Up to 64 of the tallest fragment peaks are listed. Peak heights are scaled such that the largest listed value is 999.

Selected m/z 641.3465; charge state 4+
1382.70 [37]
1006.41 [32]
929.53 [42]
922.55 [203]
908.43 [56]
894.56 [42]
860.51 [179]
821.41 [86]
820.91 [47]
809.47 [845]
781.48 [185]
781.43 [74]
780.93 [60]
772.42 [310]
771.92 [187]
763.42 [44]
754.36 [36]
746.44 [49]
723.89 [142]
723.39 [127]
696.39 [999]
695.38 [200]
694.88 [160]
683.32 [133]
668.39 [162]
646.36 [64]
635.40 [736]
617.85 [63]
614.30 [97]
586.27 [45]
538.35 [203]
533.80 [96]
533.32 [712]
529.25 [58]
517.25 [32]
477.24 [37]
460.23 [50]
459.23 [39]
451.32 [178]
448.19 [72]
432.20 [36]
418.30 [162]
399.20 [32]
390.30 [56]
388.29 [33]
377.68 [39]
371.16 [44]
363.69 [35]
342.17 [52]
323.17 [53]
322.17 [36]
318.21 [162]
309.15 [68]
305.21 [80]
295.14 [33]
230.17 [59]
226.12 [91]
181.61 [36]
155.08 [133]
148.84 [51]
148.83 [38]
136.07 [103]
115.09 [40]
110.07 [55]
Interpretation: (tmtpro)-IDYLLPGPGPAHS(ph)PQPSK(tmtpro), probability 99%
Molecular formula: C102[13C]14H183N24[15N]4O34P
Mass error: +1.1 ppm
Intensity explained: 84%
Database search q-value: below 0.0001
Protein match: Disks large homolog 5 (DLG5, Q8TDM6)
Position in protein: 988-1005
Stretches of unproven order: P6-S13, P14-Q15
Peaks accounted for:
110.07 immonium H
136.07 immonium Y
155.08 int(PG)
226.12 int(PQ)
305.21 intact tag
309.15 int(PGPG)
318.21 y3++
323.17 int(PQP)
390.30 a1
418.30 b1
451.32 y1
460.23 int(PGPAH)
477.24 int(PGPGPA)
533.32 b2
533.80 y7-H3PO4++
538.35 y2
617.85 y9-H3PO4++
635.40 y3
646.36 y10-H3PO4++
668.39 a3
694.88 y11-H3PO4++
695.38 y11-H3PO4++ 13C
696.39 b3
723.39 y12-H3PO4++
723.89 y12-H3PO4++ 13C
746.44 y4-NH3
771.92 y13-H3PO4++
772.42 y13-H3PO4++ 13C
781.48 a4
809.47 b4
820.91 y13++
821.41 y13++ 13C
860.51 y5
894.56 a5
922.55 b5
929.53 y6-H3PO4

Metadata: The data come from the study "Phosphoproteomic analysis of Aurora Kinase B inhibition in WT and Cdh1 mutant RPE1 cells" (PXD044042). The sample under study is from Homo sapiens. Sample conditions: strain: RPE1; material: cells; tmt mix: wild type and Cdh1 mutant, barasertib and untreated. The peptides come from proteins digested with trypsin. The fragmentation method was HCD, and the measurements were made on Orbitrap Eclipse.